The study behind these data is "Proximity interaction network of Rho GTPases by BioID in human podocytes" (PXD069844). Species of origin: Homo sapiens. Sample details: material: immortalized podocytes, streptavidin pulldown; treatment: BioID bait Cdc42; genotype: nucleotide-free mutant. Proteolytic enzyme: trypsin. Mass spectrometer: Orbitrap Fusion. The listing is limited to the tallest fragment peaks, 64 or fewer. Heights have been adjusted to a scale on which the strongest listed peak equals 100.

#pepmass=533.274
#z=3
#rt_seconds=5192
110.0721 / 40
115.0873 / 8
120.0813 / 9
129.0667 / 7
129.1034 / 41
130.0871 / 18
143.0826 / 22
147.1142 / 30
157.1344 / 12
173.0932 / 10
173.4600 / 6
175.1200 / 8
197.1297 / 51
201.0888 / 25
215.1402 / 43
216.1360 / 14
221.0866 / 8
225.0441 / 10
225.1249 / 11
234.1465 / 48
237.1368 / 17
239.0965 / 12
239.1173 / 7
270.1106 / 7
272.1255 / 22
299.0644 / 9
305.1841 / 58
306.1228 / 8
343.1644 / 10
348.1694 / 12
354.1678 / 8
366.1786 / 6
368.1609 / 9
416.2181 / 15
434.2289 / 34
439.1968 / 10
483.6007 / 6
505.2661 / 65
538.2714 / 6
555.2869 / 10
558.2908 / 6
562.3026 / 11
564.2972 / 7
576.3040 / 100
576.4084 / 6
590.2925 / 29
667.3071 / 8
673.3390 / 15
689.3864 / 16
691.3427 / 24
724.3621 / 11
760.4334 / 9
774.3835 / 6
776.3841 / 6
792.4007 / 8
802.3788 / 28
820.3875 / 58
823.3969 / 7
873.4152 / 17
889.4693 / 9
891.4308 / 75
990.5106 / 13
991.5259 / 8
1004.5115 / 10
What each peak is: y6+ 576.3040, b8-H2O+ 891.4308, y5+ 505.2661, y3+ 305.1841, b7-H2O+ 820.3875, y2+ 234.1465, a2+ 215.1402, y1-H2O+ 129.1034, imm(H) 110.0721, y4+ 434.2289, y1+ 147.1142, b5-H2O+ 590.2925, internal EA 201.0888, b6-H2O+ 691.3427, internal AA 143.0826, internal AAE 272.1255, y1-NH3+ 130.0871, internal VH 237.1368, y7+ 689.3864, y4-H2O+ 416.2181, y2-H2O+ 216.1360, y10+ 990.5106, internal EVH-H2O 348.1694, b2-H2O+ 225.1249, internal EA-CO 173.0932, internal HTEA 439.1968, b9-H2O+ 1004.5115, y11-H2O++ 555.2869, internal AAEA 343.1644, y9+ 889.4693, y8+ 760.4334, internal HTE 368.1609, internal AA-CO 115.0873, b3-H2O+ 354.1678, y11++ 564.2972, internal HT 239.1173, internal EVH 366.1786, y6-H2O+ 558.2908
Proposed sequence: ELEVHTEALAAEASK
Confidence: 99%
Formula: C68H112N18O26; Calculated monoisotopic mass: 1596.7995 Da; Intensity explained: 77%; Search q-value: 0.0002; From protein: Serine/threonine-protein kinase MRCK alpha (CDC42BPA, Q5VT25); Precursor neutral mass: 1596.800 Da; Residues the ladder does not order: E1-V4